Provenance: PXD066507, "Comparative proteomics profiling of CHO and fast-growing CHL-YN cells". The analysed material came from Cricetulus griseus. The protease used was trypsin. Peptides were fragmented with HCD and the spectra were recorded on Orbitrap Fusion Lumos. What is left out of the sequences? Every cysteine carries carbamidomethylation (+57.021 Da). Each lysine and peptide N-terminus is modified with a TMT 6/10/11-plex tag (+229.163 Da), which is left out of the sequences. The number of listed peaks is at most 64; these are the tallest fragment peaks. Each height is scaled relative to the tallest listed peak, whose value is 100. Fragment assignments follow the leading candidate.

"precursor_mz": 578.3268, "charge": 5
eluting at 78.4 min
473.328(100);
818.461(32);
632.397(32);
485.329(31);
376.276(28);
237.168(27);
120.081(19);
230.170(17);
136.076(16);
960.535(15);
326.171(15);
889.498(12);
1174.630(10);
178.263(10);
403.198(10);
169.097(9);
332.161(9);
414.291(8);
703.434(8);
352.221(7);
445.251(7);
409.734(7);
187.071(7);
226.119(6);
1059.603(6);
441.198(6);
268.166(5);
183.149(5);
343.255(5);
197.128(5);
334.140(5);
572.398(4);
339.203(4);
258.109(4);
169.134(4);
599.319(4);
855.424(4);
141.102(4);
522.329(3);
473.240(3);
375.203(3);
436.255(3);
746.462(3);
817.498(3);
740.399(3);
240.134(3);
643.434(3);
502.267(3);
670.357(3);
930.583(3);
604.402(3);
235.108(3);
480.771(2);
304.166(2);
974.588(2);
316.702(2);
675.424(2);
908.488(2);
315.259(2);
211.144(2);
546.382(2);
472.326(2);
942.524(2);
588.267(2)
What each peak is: y1 376.276 | y2 473.328 | y2++ 237.168 | y3 572.398 | y4 643.434 | y7 974.588 | b1 343.255 | b2 414.291 | b3 485.329 | b4 632.397 | b5 703.434 | b6 818.461 | b7 889.498 | b8 960.535 | b9 1059.603 | b10 1174.630 | b8-H2O 942.524 | a1 315.259 | a4 604.402 | int(AP-CO) 141.102 | int(AP) 169.097 | int(PV-CO) 169.134 | int(PI-CO) 183.149 | int(AD) 187.071 | int(PV) 197.128 | int(PI) 211.144 | int(AY) 235.108 | int(APA) 240.134 | int(ADA) 258.109 | int(PVA) 268.166 | int(DPI) 326.171 | int(PAY) 332.161 | int(FAD) 334.140 | int(VAPA) 339.203 | int(APAY) 403.198 | int(PVAPA) 436.255 | int(DPID) 441.198 | int(PIDF) 473.240 | int(PAYAV) 502.267 | int(PVAPAY) 599.319 | imm. F 120.081 | imm. Y 136.076 | tag ion 230.170
Peptide matches: {"IAAFADAAVDPIDFPVAPAYAVPK": 0.99}
Mods: only the fixed ones
Calculated monoisotopic mass: 2886.5937 Da
Error: +1.4 ppm
Share of listed intensity explained: 86%
Bonds covered: 15 of 23
Organism: Cricetulus griseus
Residues the ladder does not order: P11-A17, P18-Y20